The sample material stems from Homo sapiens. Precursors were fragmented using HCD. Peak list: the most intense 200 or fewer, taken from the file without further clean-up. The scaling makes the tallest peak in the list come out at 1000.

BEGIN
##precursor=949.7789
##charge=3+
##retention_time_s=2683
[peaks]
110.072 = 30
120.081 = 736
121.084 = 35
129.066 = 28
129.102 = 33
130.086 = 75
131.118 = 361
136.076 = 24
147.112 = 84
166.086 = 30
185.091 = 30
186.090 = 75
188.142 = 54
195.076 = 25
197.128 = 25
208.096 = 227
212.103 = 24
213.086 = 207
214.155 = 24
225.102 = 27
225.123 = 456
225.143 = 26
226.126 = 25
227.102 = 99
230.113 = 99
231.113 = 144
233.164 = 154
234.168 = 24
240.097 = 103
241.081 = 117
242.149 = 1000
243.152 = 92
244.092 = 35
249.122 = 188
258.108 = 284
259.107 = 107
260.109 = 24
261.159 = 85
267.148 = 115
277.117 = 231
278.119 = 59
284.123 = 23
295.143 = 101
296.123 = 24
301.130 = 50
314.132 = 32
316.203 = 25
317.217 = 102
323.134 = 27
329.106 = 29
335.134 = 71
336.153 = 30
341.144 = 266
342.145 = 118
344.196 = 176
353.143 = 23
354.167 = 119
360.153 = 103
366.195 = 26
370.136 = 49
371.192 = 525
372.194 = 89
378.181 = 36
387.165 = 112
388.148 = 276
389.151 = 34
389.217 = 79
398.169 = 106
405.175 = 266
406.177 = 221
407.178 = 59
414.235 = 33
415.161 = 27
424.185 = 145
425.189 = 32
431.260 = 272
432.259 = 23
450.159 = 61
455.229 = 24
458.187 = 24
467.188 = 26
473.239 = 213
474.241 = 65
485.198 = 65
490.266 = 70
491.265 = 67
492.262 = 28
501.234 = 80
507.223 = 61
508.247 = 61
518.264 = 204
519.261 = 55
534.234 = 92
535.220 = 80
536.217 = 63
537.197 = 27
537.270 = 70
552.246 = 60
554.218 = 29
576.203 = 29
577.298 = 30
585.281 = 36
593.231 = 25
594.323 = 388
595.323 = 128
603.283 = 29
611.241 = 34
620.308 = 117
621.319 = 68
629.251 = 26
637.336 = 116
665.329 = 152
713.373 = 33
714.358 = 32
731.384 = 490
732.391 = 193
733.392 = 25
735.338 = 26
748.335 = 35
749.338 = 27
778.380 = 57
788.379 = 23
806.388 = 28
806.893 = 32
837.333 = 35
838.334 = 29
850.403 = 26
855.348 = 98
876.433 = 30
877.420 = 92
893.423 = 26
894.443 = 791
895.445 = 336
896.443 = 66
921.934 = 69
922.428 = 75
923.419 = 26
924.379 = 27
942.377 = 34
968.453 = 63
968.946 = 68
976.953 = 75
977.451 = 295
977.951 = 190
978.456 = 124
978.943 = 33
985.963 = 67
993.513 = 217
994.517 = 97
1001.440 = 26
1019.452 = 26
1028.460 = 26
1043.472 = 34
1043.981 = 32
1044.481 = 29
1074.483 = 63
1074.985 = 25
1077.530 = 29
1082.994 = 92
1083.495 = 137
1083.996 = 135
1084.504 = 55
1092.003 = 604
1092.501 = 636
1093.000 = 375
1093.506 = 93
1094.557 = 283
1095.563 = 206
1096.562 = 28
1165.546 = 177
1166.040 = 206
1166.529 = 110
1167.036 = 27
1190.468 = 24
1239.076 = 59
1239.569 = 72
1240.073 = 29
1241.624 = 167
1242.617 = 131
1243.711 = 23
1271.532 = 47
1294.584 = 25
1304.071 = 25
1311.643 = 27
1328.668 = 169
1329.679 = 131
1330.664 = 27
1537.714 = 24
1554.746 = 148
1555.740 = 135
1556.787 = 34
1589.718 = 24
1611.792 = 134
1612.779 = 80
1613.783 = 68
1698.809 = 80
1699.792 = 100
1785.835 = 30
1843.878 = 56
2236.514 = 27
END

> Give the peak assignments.
147.112 = y(1), 317.217 = y(3), 431.260 = y(4), 594.323 = y(5), 731.384 = y(6), 366.195 = y(6)^2+, 894.443 = y(7), 993.513 = y(8), 1094.557 = y(9), 1241.624 = y(10), 621.319 = y(10)^2+, 1328.668 = y(11), 1554.746 = y(13), 1611.792 = y(14), 806.388 = y(14)^2+, 1698.809 = y(15), 1785.835 = y(16), 893.423 = y(16)^2+, 921.934 = y(17)^2+, 985.963 = y(18)^2+, 1043.472 = y(19)^2+, 1092.003 = y(20)^2+, 1165.546 = y(21)^2+, 1239.076 = y(22)^2+, 242.149 = b(2), 371.192 = b(3), 518.264 = b(4), 665.329 = b(5), 1294.584 = b(23)^2+, 129.102 = y(1)-18, 130.086 = y(1)-17, 414.235 = y(4)-17, 577.298 = y(5)-17, 714.358 = y(6)-17, 1077.530 = y(9)-17, 1311.643 = y(11)-17, 1537.714 = y(13)-17, 976.953 = y(18)-18^2+, 977.451 = y(18)-17^2+, 1082.994 = y(20)-18^2+, 1083.495 = y(20)-17^2+, 225.123 = b(2)-17, 354.167 = b(3)-17, 501.234 = b(4)-17, 214.155 = a(2), 490.266 = a(4), 637.336 = a(5), 185.091 = internal PD-28, 213.086 = internal PD, 227.102 = internal PE, 230.113 = internal QE-28, 231.113 = internal FT-18, 240.097 = internal QE-18, 244.092 = internal DQ, 249.122 = internal FT, 258.108 = internal QE, 259.107 = internal EF-18, 267.148 = internal FF-28, 277.117 = internal EF, 284.123 = internal GPE, 295.143 = internal FF, 296.123 = internal PES-18, 301.130 = internal YH, 314.132 = internal PES, 335.134 = internal YNG, 336.153 = internal SFT, 341.144 = internal PDQ, 360.153 = internal FPD, 387.165 = internal QEF-18, 388.148 = internal DQGS, 398.169 = internal PDQG, 405.175 = internal QEF, 406.177 = internal EFF-18, 424.185 = internal EFF, 485.198 = internal PDQGS, 507.223 = internal FFPD, 552.246 = internal QEFF, 110.072 = imm(H), 120.081 = imm(F), 136.076 = imm(Y), 121.084 = imm(F) 13C, 226.126 = b(2)-17 13C, 243.152 = b(2) 13C, 260.109 = internal EF-18 13C, 278.119 = internal EF 13C, 342.145 = internal PDQ 13C, 372.194 = b(3) 13C, 389.151 = internal DQGS 13C, 407.178 = internal EFF-18 13C, 425.189 = internal EFF 13C, 432.259 = y(4) 13C, 595.323 = y(5) 13C, 732.391 = y(6) 13C, 733.392 = y(6) 13C2, 806.893 = y(14)^2+ 13C, 895.445 = y(7) 13C, 896.443 = y(7) 13C2, 922.428 = y(17)^2+ 13C, 977.951 = y(18)-17^2+ 13C, 978.456 = y(18)-17^2+ 13C2, 994.517 = y(8) 13C, 1043.981 = y(19)^2+ 13C, 1044.481 = y(19)^2+ 13C2, 1083.996 = y(20)-17^2+ 13C, 1084.504 = y(20)-17^2+ 13C2, 1092.501 = y(20)^2+ 13C, 1093.000 = y(20)^2+ 13C2, 1093.506 = y(20)^2+ 13C3, 1095.563 = y(9) 13C, 1096.562 = y(9) 13C2, 1166.040 = y(21)^2+ 13C, 1239.569 = y(22)^2+ 13C, 1240.073 = y(22)^2+ 13C2, 1242.617 = y(10) 13C, 1329.679 = y(11) 13C, 1555.740 = y(13) 13C

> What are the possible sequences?
LQEFFPDQGSSGPESFTVYHYNGLK
Match confidence: almost certain

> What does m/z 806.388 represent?
m/z 806.388 represents y(14)^2+, namely the last 14 residues (GPESFTVYHYNGLK), charge 2+.